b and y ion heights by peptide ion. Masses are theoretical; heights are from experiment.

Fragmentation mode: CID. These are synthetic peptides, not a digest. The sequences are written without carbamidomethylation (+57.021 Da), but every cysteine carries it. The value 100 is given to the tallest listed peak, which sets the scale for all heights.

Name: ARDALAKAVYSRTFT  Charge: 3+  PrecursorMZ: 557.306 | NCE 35
228.146 3 b2
267.134 2 y2
299.669 4 b6++
343.172 5 b3
363.716 8 b7++
387.693 4 y6++
399.235 39 b8++
414.210 10 b4
437.227 2 y7++
448.769 21 b9++
472.745 3 y8++
524.283 12 y4
527.294 19 b5
530.301 12 b10++
536.793 35 y9++
598.331 49 b6
611.315 22 y5
628.854 1 y11++
651.867 6 b12++
664.372 6 y12++
702.391 10 b13++
721.886 9 y13++
726.426 37 b7
774.378 100 y6
775.926 98 b14++
797.463 3 b8
799.936 1 y14++
873.446 34 y7
944.484 27 y8

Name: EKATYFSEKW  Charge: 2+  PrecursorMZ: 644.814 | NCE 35
205.097 26 y1
258.145 12 b2
329.182 21 b3
333.192 24 y2
430.230 12 b4
462.235 9 y3
516.245 6 y8++
542.769 44 b9++
549.267 56 y4
580.293 50 y9++
593.293 15 b5
696.335 74 y5
740.361 15 b6
827.393 12 b7
859.398 53 y6
956.436 35 b8
960.446 50 y7
1031.483 100 y8
1084.531 56 b9

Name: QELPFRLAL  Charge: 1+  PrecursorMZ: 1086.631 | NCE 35
472.324 4 y4
619.393 2 y5
716.445 16 y6
771.415 10 b6
829.529 100 y7
884.499 4 b7
955.536 14 b8
958.572 1 y8

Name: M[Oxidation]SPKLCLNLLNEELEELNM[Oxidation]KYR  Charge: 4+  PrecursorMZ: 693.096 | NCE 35
235.075 5 b2
338.182 2 y2
364.181 1 y5++
367.172 2 b6++
423.714 3 b7++
480.736 16 b8++
485.245 2 y7++
528.584 22 y12+++
537.278 33 b9++
549.766 4 y8++
566.279 5 y13+++
573.307 2 b5
593.820 12 b10++
603.973 5 y14+++
606.308 8 y9++
641.988 6 y15+++
650.841 4 b11++
670.829 11 y10++
679.682 5 y16+++
715.363 2 b12++
727.356 3 y5
733.337 4 b6
735.351 17 y11++
779.884 2 b13++
792.372 100 y12++
813.419 2 y19+++
836.426 1 b14++
840.440 21 y6
845.770 44 y20+++
846.421 43 b7
848.914 99 y13++
874.780 10 y21+++
905.456 30 y14++
960.464 8 b8
962.478 23 y15++
1019.020 3 y16++
1073.548 4 b9

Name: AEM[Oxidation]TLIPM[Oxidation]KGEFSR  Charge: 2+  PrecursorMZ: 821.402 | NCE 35
409.219 2 y3
562.254 12 b5
595.283 5 y5
647.845 5 y11++
675.338 10 b6
690.831 2 b12++
721.363 10 y12++
785.884 2 y13++
967.467 100 y8
1080.551 25 y9
1193.635 2 y10
1294.682 2 y11

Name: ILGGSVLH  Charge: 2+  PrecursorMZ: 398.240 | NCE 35
227.175 38 b2
228.134 4 y4++
284.197 2 b3
341.218 2 b4
512.283 2 y5
569.304 100 y6
682.388 6 y7

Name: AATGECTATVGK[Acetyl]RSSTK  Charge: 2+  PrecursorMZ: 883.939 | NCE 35
301.151 1 b4
335.193 1 y3
422.225 6 y4
430.193 5 b5
538.807 2 y10++
578.326 14 y5
589.330 2 y11++
590.224 3 b6
595.280 2 b12++
669.346 21 y12++
673.330 10 b13++
691.272 3 b7
733.867 9 y13++
748.431 14 y6
760.362 2 b15++
762.309 19 b8
805.453 100 y7
810.886 4 b16++
812.902 55 y15++
848.420 15 y16++
863.356 10 b9
904.521 27 y8
962.425 4 b10
1005.569 46 y9
1019.446 2 b11
1076.606 32 y10
1177.654 20 y11
1189.552 2 b12
1337.684 19 y12
1345.653 8 b13
1432.685 6 b14
1466.727 3 y13
1519.717 7 b15
1523.748 2 y14
1620.765 4 b16
1624.796 1 y15

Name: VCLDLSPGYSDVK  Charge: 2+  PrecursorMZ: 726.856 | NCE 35
246.181 4 y2
260.106 16 b2
361.208 1 y3
373.190 9 b3
448.240 11 y4
488.217 16 b4
540.764 5 y10++
597.306 2 y11++
601.301 26 b5
611.304 1 y5
668.325 5 y6
677.321 6 y12++
688.333 29 b6
765.378 100 y7
852.410 81 y8
965.494 24 y9
1005.471 10 b9
1080.521 41 y10
1092.503 1 b10
1193.605 47 y11
1207.530 6 b11
1306.598 6 b12

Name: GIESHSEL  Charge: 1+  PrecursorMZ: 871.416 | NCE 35
387.187 5 b4
485.235 25 y4
524.246 51 b5
572.267 45 y5
611.278 81 b6
701.310 26 y6
740.321 100 b7